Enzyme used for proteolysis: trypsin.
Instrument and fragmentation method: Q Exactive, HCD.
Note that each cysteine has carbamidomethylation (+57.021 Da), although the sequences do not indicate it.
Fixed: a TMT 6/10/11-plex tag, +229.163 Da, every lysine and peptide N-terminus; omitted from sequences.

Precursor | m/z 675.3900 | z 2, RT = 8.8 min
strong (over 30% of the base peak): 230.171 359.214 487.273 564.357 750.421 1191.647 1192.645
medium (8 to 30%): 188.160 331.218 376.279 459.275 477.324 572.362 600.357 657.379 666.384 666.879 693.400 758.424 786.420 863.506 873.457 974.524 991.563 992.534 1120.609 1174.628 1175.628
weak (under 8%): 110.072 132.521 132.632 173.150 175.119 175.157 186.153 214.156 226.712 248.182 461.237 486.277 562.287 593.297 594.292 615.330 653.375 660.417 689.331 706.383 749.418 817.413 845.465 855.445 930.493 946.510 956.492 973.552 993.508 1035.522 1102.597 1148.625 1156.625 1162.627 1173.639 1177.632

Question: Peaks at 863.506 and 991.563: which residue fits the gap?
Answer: Observed difference: 128.057. Matching residue: glutamine (Q). Residue mass: 128.059.

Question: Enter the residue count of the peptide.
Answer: It contains 8 residues.

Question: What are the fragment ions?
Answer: y1 +K 376.279, y2 +T 477.324, y3 +S 564.357, y4 +E 693.400, y5 +G 750.421, y6 +I 863.506, y7 +Q 991.563, b1 +E 359.214, b2 +Q 487.273, b3 +I 600.357, b4 +G 657.379, b5 +E 786.420, b6 +S 873.457, y7-H2O 973.552, b6-H2O 855.445, b7-H2O 956.492, a1 331.218, a2 459.275, a3 572.362, a5 758.424, a6 845.465, p-H2O 2+ 666.384, p-NH3 2+ 666.879, intact tag 230.171

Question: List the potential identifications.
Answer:
* EQIGESTK [90%]

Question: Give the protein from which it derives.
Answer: Metacaspase-4 (AMC4, O64517), residues 150 to 157; the same sequence is also encoded elsewhere (other genes: 4).

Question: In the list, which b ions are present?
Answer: b1, b2, b3, b4, b5 and b6.